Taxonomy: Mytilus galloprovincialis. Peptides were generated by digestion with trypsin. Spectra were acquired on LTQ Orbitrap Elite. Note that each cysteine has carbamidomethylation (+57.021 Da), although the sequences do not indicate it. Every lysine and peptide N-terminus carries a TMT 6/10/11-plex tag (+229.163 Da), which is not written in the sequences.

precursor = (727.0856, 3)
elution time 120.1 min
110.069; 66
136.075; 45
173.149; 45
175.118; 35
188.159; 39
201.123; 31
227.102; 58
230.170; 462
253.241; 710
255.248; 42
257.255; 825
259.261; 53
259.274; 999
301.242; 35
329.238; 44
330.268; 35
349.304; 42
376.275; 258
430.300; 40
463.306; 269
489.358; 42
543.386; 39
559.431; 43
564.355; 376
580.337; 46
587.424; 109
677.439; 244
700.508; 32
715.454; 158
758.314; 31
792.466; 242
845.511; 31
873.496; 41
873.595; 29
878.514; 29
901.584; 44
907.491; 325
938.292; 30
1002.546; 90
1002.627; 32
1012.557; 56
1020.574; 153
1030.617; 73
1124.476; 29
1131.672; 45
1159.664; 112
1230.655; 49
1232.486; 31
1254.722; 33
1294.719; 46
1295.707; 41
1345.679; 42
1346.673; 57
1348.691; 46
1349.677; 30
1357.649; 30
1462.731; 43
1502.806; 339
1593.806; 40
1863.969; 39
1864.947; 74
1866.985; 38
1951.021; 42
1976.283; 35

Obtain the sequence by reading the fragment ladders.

The 3+ precursor at m/z 727.0856 corresponds to a neutral mass of 2178.235 Da.

y series (read from the C-terminus; start 19.018, water plus a proton):
y1 376.275: +357.257 = K(+229.16)
y2 463.306: +87.031 = S
y3 564.355: +101.049 = T
y4 677.439: +113.084 = L/I
y5 792.466: +115.027 = D
y6 907.491: +115.025 = D
y7 1020.574: +113.083 = L/I
Step from the last y ion to MH+: 1158.67 = a gap (residues unknown)

b series, N-terminal end first, starting from the mass of a proton (1.007):
b1 587.424: +586.417 = K(+229.16) with the terminal +229.16
b2 700.508: +113.084 = L/I
b4 901.584: +201.076 = a gap that could be N + S
b5 1030.617: +129.033 = E
b6 1159.664: +129.047 = E
b(n) 1502.806: +343.142 = a gap (residues unknown)

These steps get as far as KL<gap 201.076>EELDDLTSK, leaving the gaps open. Any L could be I.

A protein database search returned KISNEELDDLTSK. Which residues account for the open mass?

SN accounts for the 201.076 gap (calc. 201.075).
Its calculated mass is 2178.235 Da, and the precursor gives 2178.235.

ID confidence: 0.99
Peak identities:
| m/z | ion |
|---|---|
| 230.17 | intact tag |
| 376.28 | y1 |
| 463.31 | y2 |
| 559.43 | a1 |
| 564.36 | y3 |
| 580.34 | b6^2 |
| 587.42 | b1 |
| 677.44 | y4 |
| 700.51 | b2 |
| 792.47 | y5 |
| 873.60 | a4 |
| 901.58 | b4 |
| 907.49 | y6 |
| 1002.63 | a5 |
| 1020.57 | y7 |
| 1030.62 | b5 |
| 1131.67 | a6 |
| 1159.66 | b6 |
| 1502.81 | b9 |